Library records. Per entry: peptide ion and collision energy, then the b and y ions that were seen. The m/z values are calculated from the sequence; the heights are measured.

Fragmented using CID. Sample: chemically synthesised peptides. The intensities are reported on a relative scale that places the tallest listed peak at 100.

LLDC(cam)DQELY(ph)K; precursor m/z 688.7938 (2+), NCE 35
227.175	12	b2+
342.202	11	b3+
390.142	26	y2+
502.233	7	b4+
503.227	19	y3+
518.196	6	y7++
575.710	49	y8++
617.260	16	b5+
632.269	34	y4+
745.319	7	b6+
760.328	7	y5+
874.361	11	b7+
875.355	28	y6+
987.445	8	b8+
1035.385	20	y7+
1150.412	100	y8+
1230.475	8	b9+
1263.496	6	y9+

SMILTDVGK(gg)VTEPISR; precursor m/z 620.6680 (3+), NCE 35
219.080	14	b2+
236.648	3	y4++
262.151	2	y2+
301.169	1	y5++
332.164	16	b3+
351.693	4	y6++
375.235	3	y3+
401.227	23	y7++
445.248	8	b4+
472.288	52	y4+
522.296	8	y8++
530.279	12	b9++
546.296	8	b5+
550.807	10	y9++
579.813	11	b10++
600.341	12	y10++
601.330	29	y5+
630.337	3	b11++
657.854	10	y11++
661.323	4	b6+
694.858	17	b12++
702.378	27	y6+
708.378	56	y12++
743.385	5	b13++
760.391	11	b7+
764.920	100	y13++
799.927	4	b14++
801.446	8	y7+
817.412	6	b8+
821.462	80	y14++
843.443	15	b15++
886.982	1	y15++
1059.550	4	b9+
1158.619	2	b10+

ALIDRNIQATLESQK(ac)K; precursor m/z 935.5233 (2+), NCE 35
317.218	12	y2+
413.239	1	b4+
445.277	4	y3+
462.767	3	b8++
473.764	1	y8++
532.309	40	y4+
548.809	1	b10++
569.341	6	b5+
594.335	3	y10++
605.351	4	b11++
661.352	26	y5+
683.383	4	b6+
713.388	13	b13++
729.407	62	y12++
774.436	31	y6+
777.418	4	b14++
786.921	5	y13++
796.468	36	b7+
843.463	8	y14++
862.471	21	b15++
875.483	28	y7+
900.005	3	y15++
924.526	38	b8+
946.520	18	y8+
995.563	45	b9+
1074.579	22	y9+
1096.611	34	b10+
1187.663	6	y10+
1209.695	38	b11+
1301.706	9	y11+
1338.738	100	b12+
1425.770	23	b13+
1457.807	1	y12+
1553.828	45	b14+
1572.834	3	y13+
1723.934	9	b15+

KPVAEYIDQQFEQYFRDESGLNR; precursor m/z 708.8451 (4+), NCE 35
325.223	2	b3+
396.261	2	b4+
401.229	2	b7++
402.246	3	y3+
458.742	4	b8++
459.267	15	y4+
473.739	12	y8++
505.239	2	y12+++
522.772	7	b9++
525.303	6	b5+
546.299	16	y5+
547.273	19	y9++
554.262	4	y13+++
586.801	27	b10++
596.948	5	y14+++
628.805	18	y10++
639.634	10	y15+++
660.335	18	b11++
675.342	4	y6+
677.977	13	y16+++
681.671	7	b16+++
688.366	14	b6+
692.834	23	y11++
720.013	4	b17+++
724.856	3	b12++
757.355	62	y12++
763.027	14	b18+++
770.026	4	y18+++
788.886	5	b13++
790.369	6	y7+
792.038	15	b19+++
801.451	15	b7+
811.045	2	b20+++
813.040	6	y19+++
830.889	100	y13++
836.719	2	y20+++
848.740	2	b21+++
870.417	9	b14++
886.754	6	b22+++
894.919	34	y14++
902.093	3	y22+++
916.477	12	b8+
943.952	6	b15++
958.948	9	y15++
1016.461	16	y16++
1022.002	2	b16++
1044.536	6	b9+
1079.516	2	b17++
1144.037	5	b18++
1172.595	4	b10+
1216.064	2	b20++

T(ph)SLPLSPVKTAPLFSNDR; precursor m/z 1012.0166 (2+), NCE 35
491.221	3	y4+
552.789	1	b10++
636.834	2	b12++
638.289	2	y5+
672.867	8	y12++
716.383	6	y13++
766.910	2	b14++
772.925	1	y14++
776.359	2	b7+
821.452	100	y15++
848.426	17	y7+
867.447	1	b16++
875.427	2	b8+
877.994	12	y16++
919.463	8	y8+
921.510	51	y17++
1020.511	6	y9+
1104.570	1	b10+
1148.606	4	y10+
1175.607	5	b11+
1247.674	2	y11+
1344.727	13	y12+
1431.759	4	y13+
1848.914	3	b17+

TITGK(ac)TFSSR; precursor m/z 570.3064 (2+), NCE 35
175.119	1	y1+
215.139	17	b2+
262.151	6	y2+
299.153	1	y5++
316.187	6	b3+
349.183	16	y3+
373.208	1	b4+
384.206	2	y6++
412.717	2	y7++
463.241	93	y8++
496.251	13	y4+
519.783	3	y9++
543.314	7	b5+
597.299	26	y5+
644.361	4	b6+
767.405	6	y6+
791.430	5	b7+
824.426	24	y7+
878.462	3	b8+
925.474	100	y8+

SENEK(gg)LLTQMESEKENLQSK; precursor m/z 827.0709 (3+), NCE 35
331.125	3	b3+
362.203	3	y3+
423.738	7	y7++
460.167	8	b4+
475.287	5	y4+
488.259	3	y8++
531.775	12	y9++
579.293	1	b9++
589.330	13	y5+
596.296	7	y10++
644.814	1	b10++
661.816	13	y11++
702.305	16	b5+
709.335	4	b11++
718.373	25	y6+
725.846	21	y12++
776.370	100	y13++
815.389	16	b6+
817.372	4	b13++
832.912	37	y14++
846.468	12	y7+
881.420	8	b14++
889.454	82	y15++
928.473	14	b7+
945.941	4	b15++
975.511	5	y8+
1002.963	4	b16++
1010.523	79	y16++
1029.521	7	b8+
1059.505	5	b17++
1062.543	20	y9+
1075.044	37	y17++
1123.534	24	b18++
1132.065	46	y18++
1157.580	5	b9+
1167.050	4	b19++
1191.585	11	y10+
1288.620	3	b10+
1322.626	7	y11+
1417.663	4	b11+
1450.684	1	y12+
1551.732	1	y13+
1633.737	1	b13+

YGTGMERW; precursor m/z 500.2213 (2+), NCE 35
205.097	48	y1+
221.092	30	b2+
311.144	2	y4++
322.140	27	b3+
361.198	27	y2+
379.161	7	b4+
390.179	52	y6++
398.176	14	b7++
490.241	36	y3+
510.202	5	b5+
621.281	39	y4+
639.244	5	b6+
678.303	77	y5+
779.350	59	y6+
795.345	100	b7+
836.372	25	y7+

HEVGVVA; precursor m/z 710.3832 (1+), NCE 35
267.109	10	b2+
366.177	8	b3+
423.199	7	b4+
444.282	9	y5+
522.267	80	b5+
573.324	2	y6+
621.336	100	b6+

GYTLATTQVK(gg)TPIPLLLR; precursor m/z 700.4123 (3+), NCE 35
221.092	3	b2+
257.689	2	y4++
288.203	7	y2+
306.216	9	y5++
322.140	9	b3+
362.758	2	y6++
401.287	7	y3+
411.284	24	y7++
435.224	5	b4+
461.808	35	y8++
506.261	12	b5+
514.371	9	y4+
582.877	53	y9++
589.314	44	b10++
607.309	19	b6+
611.424	76	y5+
632.411	31	y10++
639.838	54	b11++
688.364	72	b12++
708.356	4	b7+
724.508	11	y6+
744.906	25	b13++
746.964	12	y12++
793.433	6	b14++
797.488	32	y13++
821.561	100	y7+
833.007	29	y14++
836.415	11	b8+
849.975	10	b15++
889.549	25	y15++
906.517	7	b16++
922.608	42	y8+
935.483	26	b9+
940.072	13	y16++
963.059	2	b17++
1021.604	3	y17++
1164.746	2	y9+
1177.621	10	b10+
1278.669	5	b11+
1488.806	1	b13+

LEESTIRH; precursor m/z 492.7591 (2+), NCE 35
156.077	19	y1+
243.134	60	b2+
263.658	1	y4++
312.178	22	y2+
372.177	63	b3+
415.224	11	b7++
425.262	28	y3+
436.217	20	y7++
459.209	5	b4+
526.310	17	y4+
560.256	2	b5+
613.342	50	y5+
673.340	2	b6+
742.384	100	y6+
829.441	67	b7+
871.427	5	y7+

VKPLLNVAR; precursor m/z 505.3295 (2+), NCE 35
228.171	15	b2+
391.748	25	y7++
455.795	4	y8++
459.267	2	y4+
572.352	3	y5+
685.436	1	y6+
782.488	100	y7+

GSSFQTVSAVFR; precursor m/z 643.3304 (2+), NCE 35
322.187	29	y2+
379.161	8	b4+
421.256	16	y3+
454.253	4	y8++
492.293	22	y4+
507.220	12	b5+
527.788	15	y9++
571.304	11	y10++
579.325	100	y5+
608.267	9	b6+
614.820	3	y11++
678.393	39	y6+
707.336	27	b7+
779.441	71	y7+
794.368	6	b8+
865.405	6	b9+
907.500	66	y8+
964.473	12	b10+
1054.568	7	y9+
1111.542	8	b11+
1141.600	1	y10+

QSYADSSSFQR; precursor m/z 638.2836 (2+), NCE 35
303.178	21	y2+
413.688	2	y7++
449.207	6	y8++
450.246	33	y3+
530.738	46	y9++
537.278	62	y4+
565.225	13	b5+
624.310	77	y5+
652.257	2	b6+
711.342	100	y6+
739.289	4	b7+
826.369	23	y7+
897.406	10	y8+
973.390	4	b9+
1060.469	4	y9+
1101.448	8	b10+